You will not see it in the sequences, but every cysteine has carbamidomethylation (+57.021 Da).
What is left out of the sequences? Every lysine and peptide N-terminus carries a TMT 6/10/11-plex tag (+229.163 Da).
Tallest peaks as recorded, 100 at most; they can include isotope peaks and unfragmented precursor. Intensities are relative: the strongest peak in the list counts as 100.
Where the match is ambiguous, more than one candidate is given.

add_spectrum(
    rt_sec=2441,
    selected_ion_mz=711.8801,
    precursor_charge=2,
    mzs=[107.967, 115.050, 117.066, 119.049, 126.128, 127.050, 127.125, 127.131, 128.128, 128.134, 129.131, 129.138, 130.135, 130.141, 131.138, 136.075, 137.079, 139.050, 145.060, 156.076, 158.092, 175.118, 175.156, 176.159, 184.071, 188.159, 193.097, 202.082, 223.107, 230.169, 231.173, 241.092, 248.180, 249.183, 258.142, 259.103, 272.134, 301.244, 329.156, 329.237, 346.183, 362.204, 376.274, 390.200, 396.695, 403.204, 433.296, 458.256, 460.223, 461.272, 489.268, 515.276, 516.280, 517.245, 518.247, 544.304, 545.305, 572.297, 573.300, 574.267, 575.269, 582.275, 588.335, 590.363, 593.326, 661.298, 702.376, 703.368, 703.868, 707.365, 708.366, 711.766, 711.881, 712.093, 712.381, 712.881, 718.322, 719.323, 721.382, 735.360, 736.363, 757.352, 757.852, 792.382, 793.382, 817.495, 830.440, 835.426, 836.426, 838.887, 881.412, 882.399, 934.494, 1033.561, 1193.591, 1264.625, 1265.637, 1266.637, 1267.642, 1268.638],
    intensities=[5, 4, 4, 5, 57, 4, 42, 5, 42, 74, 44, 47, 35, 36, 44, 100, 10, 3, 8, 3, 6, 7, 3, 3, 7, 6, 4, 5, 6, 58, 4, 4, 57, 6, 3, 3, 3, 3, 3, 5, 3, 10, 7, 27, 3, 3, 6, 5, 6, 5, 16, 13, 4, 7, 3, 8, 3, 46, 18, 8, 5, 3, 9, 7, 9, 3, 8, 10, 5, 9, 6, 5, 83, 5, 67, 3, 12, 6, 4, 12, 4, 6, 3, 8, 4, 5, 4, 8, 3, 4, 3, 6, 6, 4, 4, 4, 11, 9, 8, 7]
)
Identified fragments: 376.27 y1, 433.30 y2, 593.33 y3, 721.38 y4, 835.43 y5, 934.49 y6, 1033.56 y7, 390.20 b1, 489.27 b2, 588.34 b3, 702.38 b4, 830.44 b5, 362.20 a1, 461.27 a2, 703.37 parent-NH3^2, 711.88 parent^2, 230.17 cleaved tag, 126.13 reporter ion, 127.13 reporter ion, 127.13 reporter ion, 128.13 reporter ion, 128.13 reporter ion, 129.13 reporter ion, 129.14 reporter ion, 130.14 reporter ion, 130.14 reporter ion, 131.14 reporter ion, 231.17 cleaved tag iso1, 703.87 parent-NH3^2 iso1, 712.38 parent^2 iso1, 712.88 parent^2 iso2, 836.43 y5 iso1
Proposed peptide: CVVNQCGK
Chance of being right: 0.99
Runners-up: none found
PTMs: only the fixed ones
Precursor mass error: -4.8 ppm
Share of listed intensity explained: 58%
Bond coverage: 7 of 7
Precursor neutral mass: 1421.746 Da
Order taken from the database: none

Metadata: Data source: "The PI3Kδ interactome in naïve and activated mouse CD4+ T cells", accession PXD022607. The sample was obtained from Mus musculus. Sample details: material: CD4+ T cell blasts; extract: streptavidin affinity purification; mixed: p110δ-AviTag vs control pull-down, unstimulated vs TCR-stimulated. The proteins were cleaved with trypsin. Precursors were fragmented using HCD; instrument: Q Exactive Plus.